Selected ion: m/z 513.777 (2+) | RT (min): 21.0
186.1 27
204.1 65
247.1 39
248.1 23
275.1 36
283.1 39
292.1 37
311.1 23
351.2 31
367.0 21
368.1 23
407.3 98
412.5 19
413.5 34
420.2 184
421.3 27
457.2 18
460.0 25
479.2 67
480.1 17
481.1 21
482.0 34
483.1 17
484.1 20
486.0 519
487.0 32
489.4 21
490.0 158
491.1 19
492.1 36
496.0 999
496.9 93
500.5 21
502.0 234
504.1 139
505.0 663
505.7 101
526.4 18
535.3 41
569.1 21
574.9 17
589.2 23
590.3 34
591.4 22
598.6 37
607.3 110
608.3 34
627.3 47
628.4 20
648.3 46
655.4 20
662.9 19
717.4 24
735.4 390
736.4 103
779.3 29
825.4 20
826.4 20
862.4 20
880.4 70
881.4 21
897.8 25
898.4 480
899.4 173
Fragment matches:
- y2, 248.1
- b2-NH3, 275.1
- b2, 292.1
- a3, 351.2
- y4, 420.2
- y4 isotope, 421.3
- precursor-H2O++, 505.0
- precursor-NH3++, 505.7
- y5, 535.3
- b5-H2O, 589.2
- b5-NH3, 590.3
- b5, 607.3
- b5 isotope, 608.3
- y6, 648.3
- y7-H2O, 717.4
- y7, 735.4
- y7 isotope, 736.4
- b7, 779.3
- b8-H2O, 862.4
- y8, 898.4
- y8 isotope, 899.4
Best candidate: KYSLDTATK
ID confidence: high, 99%
Lower-ranked matches: none close
Molecular formula: C45H75N11O16; Share of listed intensity explained: 44%; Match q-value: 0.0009; Observed mass: 1025.539 Da; Order not shown by the fragments: T6-A7, T8-K9

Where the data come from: The peptides result from digestion with trypsin. Setup: LTQ Orbitrap Velos, CID. Low-resolution MS/MS; allow 0.5 m/z on fragment masses.